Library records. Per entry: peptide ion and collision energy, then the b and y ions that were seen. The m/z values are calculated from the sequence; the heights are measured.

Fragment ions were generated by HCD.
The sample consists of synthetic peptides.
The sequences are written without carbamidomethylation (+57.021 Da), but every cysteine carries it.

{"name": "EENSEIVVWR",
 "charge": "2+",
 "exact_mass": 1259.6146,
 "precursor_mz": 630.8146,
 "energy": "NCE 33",
 "ions": [[175.12,46,"y1"],[259.09,19,"b2"],[361.20,45,"y2"],[373.14,6,"b3"],[401.23,6,"y6^2"],[460.17,2,"b4"],[460.27,64,"y3"],[559.34,100,"y4"],[672.42,87,"y5"],[801.46,44,"y6"],[888.49,45,"y7"],[1002.54,53,"y8"]]}

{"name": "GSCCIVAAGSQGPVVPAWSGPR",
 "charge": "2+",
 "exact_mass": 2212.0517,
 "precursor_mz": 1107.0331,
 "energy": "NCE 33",
 "ions": [[175.12,26,"y1"],[272.17,9,"y2"],[305.09,8,"b3"],[416.23,17,"y4"],[465.12,12,"b4"],[578.21,11,"b5"],[602.30,12,"y5"],[770.39,100,"y7"],[869.46,10,"y8"],[1065.58,30,"y10"],[1122.61,41,"y11"],[1250.66,10,"y12"],[1337.70,17,"y13"],[1394.72,53,"y14"],[1465.75,28,"y15"],[1536.79,22,"y16"]]}

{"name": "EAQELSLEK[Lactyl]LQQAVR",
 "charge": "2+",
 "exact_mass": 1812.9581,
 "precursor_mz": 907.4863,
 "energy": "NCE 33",
 "ions": [[175.12,25,"y1"],[201.09,5,"b2"],[274.19,6,"y2"],[329.15,16,"b3"],[345.22,12,"y3"],[458.19,12,"b4"],[473.28,15,"y4"],[571.27,4,"b5"],[601.34,24,"y5"],[658.30,3,"b6"],[714.43,24,"y6"],[900.43,3,"b8"],[914.54,36,"y7"],[1043.58,48,"y8"],[1100.55,1,"b9"],[1156.67,41,"y9"],[1243.70,100,"y10"],[1356.78,34,"y11"],[1485.83,18,"y12"]]}

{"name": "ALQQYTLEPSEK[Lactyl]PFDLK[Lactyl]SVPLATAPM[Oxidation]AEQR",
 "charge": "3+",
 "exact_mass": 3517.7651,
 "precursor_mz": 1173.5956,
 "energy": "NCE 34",
 "ions": [[175.12,14,"y1"],[185.13,6,"b2"],[303.18,13,"y2"],[313.19,9,"b3"],[441.25,9,"b4"],[600.81,6,"y11^2"],[604.31,21,"b5"],[705.36,6,"b6"],[747.35,39,"y6"],[818.38,12,"y7"],[919.43,22,"y8"],[947.48,13,"b8"],[990.47,19,"y9"],[1200.60,100,"y11"],[1299.67,6,"y12"],[1386.70,11,"y13"],[1386.72,11,"b24^2"],[1586.82,7,"y14"]]}

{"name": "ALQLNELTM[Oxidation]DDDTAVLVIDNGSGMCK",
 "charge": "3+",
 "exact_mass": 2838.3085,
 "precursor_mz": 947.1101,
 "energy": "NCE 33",
 "ions": [[147.11,54,"y1"],[185.13,25,"b2"],[307.14,20,"y2"],[495.21,31,"y4"],[582.24,58,"y5"],[639.26,59,"y6"],[753.30,42,"y7"],[868.33,51,"y8"],[981.41,100,"y9"],[1080.48,93,"y10"]]}

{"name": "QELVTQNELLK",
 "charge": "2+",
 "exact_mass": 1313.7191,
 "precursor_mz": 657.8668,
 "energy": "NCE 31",
 "ions": [[147.11,100,"y1"],[258.11,28,"b2"],[260.20,12,"y2"],[371.19,6,"b3"],[373.28,10,"y3"],[423.24,12,"y7^2"],[529.32,2,"y9^2"],[571.31,1,"b5"],[616.37,11,"y5"],[699.37,18,"b6"],[744.43,39,"y6"],[845.47,50,"y7"],[944.54,17,"y8"],[1057.63,10,"y9"]]}

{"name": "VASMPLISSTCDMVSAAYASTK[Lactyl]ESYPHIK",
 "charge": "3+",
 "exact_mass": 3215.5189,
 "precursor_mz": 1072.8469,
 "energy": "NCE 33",
 "ions": [[147.11,18,"y1"],[171.11,48,"b2"],[258.14,84,"b3"],[260.20,13,"y2"],[494.31,100,"y4"],[666.84,13,"y11^2"],[744.40,27,"y6"],[873.45,45,"y7"],[1073.56,76,"y8"],[1174.61,20,"y9"],[1261.64,39,"y10"],[1332.68,53,"y11"],[1495.74,45,"y12"],[1566.78,18,"y13"],[1724.85,30,"y15"]]}

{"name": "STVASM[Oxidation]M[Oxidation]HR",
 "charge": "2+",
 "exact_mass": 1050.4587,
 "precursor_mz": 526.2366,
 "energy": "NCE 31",
 "ions": [[175.12,23,"y1"],[189.09,76,"b2"],[288.16,26,"b3"],[303.63,1,"y4^2"],[312.18,8,"y2"],[347.14,21,"y5^2"],[359.19,11,"b4"],[382.66,44,"y6^2"],[432.20,40,"y7^2"],[446.22,1,"b5"],[459.21,12,"y3"],[482.72,9,"y8^2"],[606.25,9,"y4"],[693.28,54,"y5"],[764.32,100,"y6"],[863.39,24,"y7"],[877.35,1,"b8"],[964.43,1,"y8"]]}

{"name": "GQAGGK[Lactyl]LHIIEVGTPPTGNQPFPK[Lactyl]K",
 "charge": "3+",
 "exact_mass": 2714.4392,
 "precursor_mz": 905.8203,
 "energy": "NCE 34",
 "ions": [[147.11,11,"y1"],[186.09,23,"b2"],[257.12,5,"b3"],[314.15,1,"b4"],[347.23,10,"y2"],[371.17,1,"b5"],[444.28,67,"y3"],[467.76,1,"b9^2"],[494.27,1,"y8^2"],[544.79,1,"y9^2"],[571.28,1,"b6"],[588.82,4,"b11^2"],[591.35,4,"y4"],[593.32,12,"y10^2"],[641.84,100,"y11^2"],[666.87,1,"b13^2"],[684.37,3,"b7"],[688.40,26,"y5"],[717.39,1,"b14^2"],[816.46,1,"y6"],[821.43,17,"b8"],[930.50,3,"y7"],[934.51,22,"b9"],[987.53,10,"y8"],[1047.59,15,"b10"],[1088.57,10,"y9"],[1136.59,7,"b22^2"],[1176.64,18,"b11"],[1185.63,44,"y10"],[1275.71,15,"b12"],[1282.68,50,"y11"],[1332.73,8,"b13"],[1383.73,8,"y12"],[1433.77,15,"b14"],[1440.75,4,"y13"]]}

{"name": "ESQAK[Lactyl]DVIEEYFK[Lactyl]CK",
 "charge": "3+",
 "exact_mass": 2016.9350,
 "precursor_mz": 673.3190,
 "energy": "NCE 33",
 "ions": [[147.11,23,"y1"],[217.08,9,"b2"],[345.14,19,"b3"],[366.16,9,"b6^2"],[416.18,23,"b4"],[616.29,35,"b5"],[731.32,100,"b6"],[830.39,89,"b7"],[943.47,14,"b8"],[1072.52,6,"b9"]]}

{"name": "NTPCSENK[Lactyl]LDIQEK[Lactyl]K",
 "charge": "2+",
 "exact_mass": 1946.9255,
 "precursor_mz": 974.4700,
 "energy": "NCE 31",
 "ions": [[147.11,33,"y1"],[216.10,69,"b2"],[313.15,39,"b3"],[347.23,69,"y2"],[476.27,50,"y3"],[604.33,83,"y4"],[717.41,45,"y5"],[832.44,100,"y6"],[945.53,41,"y7"],[1145.64,29,"y8"],[1259.68,27,"y9"],[1388.73,28,"y10"],[1475.76,44,"y11"]]}

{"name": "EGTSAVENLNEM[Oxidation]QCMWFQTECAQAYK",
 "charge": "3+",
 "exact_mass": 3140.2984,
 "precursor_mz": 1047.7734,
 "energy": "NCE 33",
 "ions": [[147.11,100,"y1"],[187.07,16,"b2"],[310.18,66,"y2"],[381.21,66,"y3"],[446.19,30,"b5"],[509.27,32,"y4"],[580.31,36,"y5"],[901.43,54,"b9"]]}

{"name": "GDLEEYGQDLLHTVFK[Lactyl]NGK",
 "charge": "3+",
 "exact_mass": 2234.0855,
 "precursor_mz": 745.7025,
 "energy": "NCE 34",
 "ions": [[147.11,41,"y1"],[173.06,25,"b2"],[204.13,55,"y2"],[286.14,63,"b3"],[318.18,67,"y3"],[415.18,16,"b4"],[518.29,39,"y4"],[665.36,66,"y5"],[672.37,16,"y11^2"],[764.43,30,"y6"],[764.91,77,"y13^2"],[846.44,77,"y14^2"],[865.48,68,"y7"],[910.96,41,"y15^2"],[975.48,24,"y16^2"],[1002.54,100,"y8"],[1115.62,39,"y9"],[1228.70,26,"y10"],[1343.73,25,"y11"]]}

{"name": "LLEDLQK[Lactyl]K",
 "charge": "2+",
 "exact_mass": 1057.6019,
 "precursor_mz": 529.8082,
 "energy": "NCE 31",
 "ions": [[147.11,15,"y1"],[227.18,51,"b2"],[294.69,1,"y4^2"],[347.23,37,"y2"],[352.20,2,"y5^2"],[356.22,5,"b3"],[416.72,3,"y6^2"],[471.24,4,"b4"],[473.27,5,"y7^2"],[475.29,11,"y3"],[588.37,24,"y4"],[703.40,36,"y5"],[832.44,100,"y6"],[912.50,1,"b7"],[945.53,27,"y7"]]}